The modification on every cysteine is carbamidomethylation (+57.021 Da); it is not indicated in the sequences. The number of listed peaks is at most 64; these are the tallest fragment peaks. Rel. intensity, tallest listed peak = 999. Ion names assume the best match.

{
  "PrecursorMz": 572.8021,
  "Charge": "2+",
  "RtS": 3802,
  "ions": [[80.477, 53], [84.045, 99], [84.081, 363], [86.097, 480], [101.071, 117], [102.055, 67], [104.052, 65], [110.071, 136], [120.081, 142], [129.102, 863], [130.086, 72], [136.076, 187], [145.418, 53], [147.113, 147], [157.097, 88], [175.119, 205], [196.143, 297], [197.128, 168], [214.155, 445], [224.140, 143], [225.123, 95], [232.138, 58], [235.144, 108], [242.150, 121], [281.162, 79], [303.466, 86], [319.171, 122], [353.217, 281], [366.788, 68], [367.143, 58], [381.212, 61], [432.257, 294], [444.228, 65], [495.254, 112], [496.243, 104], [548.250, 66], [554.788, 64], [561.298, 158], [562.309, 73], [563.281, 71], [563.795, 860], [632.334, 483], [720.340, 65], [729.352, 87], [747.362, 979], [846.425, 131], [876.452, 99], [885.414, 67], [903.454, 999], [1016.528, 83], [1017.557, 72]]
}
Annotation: y1 +R = 175.119, y2 +G = 232.138, y3 +S = 319.171, y4 +L = 432.257, y5 +E = 561.298, y6 +A = 632.334, y7 +D = 747.362, y8 +V = 846.425, y9 +G = 903.454, y10 +L = 1016.528, b2 +QL = 242.150, y7-H2O = 729.352, b2-H2O = 224.140, b2-NH3 = 225.123, b3-H2O = 281.162, b4-NH3 = 381.212, b5-H2O = 495.254, b5-NH3 = 496.243, a1 = 101.071, a2 = 214.155, precursor-H2O^2+ = 563.795, int(GV-CO) = 129.102, int(GV) = 157.097, Imm-E-H2O = 84.045, Imm-L/I = 86.097, Imm-E = 102.055
Sequence: QLGVDAELSGR (prob. 0.99)
Mods: none
Molecular formula: C47H81N15O18
Precursor error: +1.1 ppm
Explained intensity: 71%
Observed mass: 1143.590 Da
Order not shown by the fragments: none

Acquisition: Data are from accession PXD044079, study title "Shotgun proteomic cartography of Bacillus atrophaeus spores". The analysed material came from Bacillus atrophaeus ATCC 9372. Conditions of this sample: strain: ATCC 9372; material: spores; extract: SDS-PAGE single band, trypsin digest. Protease used: trypsin. The peptides were measured on Q Exactive HF.